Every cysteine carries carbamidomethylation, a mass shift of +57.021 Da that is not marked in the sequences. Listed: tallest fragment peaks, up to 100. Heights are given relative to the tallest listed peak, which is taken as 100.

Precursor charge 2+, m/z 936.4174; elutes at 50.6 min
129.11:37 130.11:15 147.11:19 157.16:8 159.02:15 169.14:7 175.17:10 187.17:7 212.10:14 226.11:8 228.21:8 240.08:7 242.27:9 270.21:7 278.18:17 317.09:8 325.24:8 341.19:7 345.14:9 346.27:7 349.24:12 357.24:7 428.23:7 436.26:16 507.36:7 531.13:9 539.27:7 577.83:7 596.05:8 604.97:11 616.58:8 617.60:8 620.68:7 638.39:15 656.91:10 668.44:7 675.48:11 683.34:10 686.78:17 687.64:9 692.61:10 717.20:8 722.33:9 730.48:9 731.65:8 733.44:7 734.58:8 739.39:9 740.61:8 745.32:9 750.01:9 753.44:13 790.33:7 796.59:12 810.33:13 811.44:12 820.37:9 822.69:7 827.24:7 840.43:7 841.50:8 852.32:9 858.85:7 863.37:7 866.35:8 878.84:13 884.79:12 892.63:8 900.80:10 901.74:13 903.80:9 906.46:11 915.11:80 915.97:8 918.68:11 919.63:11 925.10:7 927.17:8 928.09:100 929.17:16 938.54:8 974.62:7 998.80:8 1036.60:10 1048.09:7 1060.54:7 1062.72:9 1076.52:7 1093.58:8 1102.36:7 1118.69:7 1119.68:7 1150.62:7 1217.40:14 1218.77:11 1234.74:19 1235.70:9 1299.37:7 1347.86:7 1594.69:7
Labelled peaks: y1 (147.11) | y2 (278.18) | y3 (349.24) | y4 (436.26) | y5 (507.36) | y6 (638.39) | y7 (753.44) | b1 (157.16) | b2 (228.21) | b3 (357.24) | b7 (841.50) | b11^2+ (683.34) | b14 (1594.69) | b15^2+ (863.37) | b5-17 (539.27) | b6-17 (668.44) | a1 (129.11)
Ranking:
1. [+43.0058]-LAEQAERYDDMASAMK (prob. 80%)
Observed mass: 1870.820 Da

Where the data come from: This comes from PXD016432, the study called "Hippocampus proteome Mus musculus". Taxon: Mus musculus. Peptides were generated by digestion with trypsin. Instrument: Orbitrap Fusion ETD, HCD. Expect fragment mass errors of up to 0.5 m/z.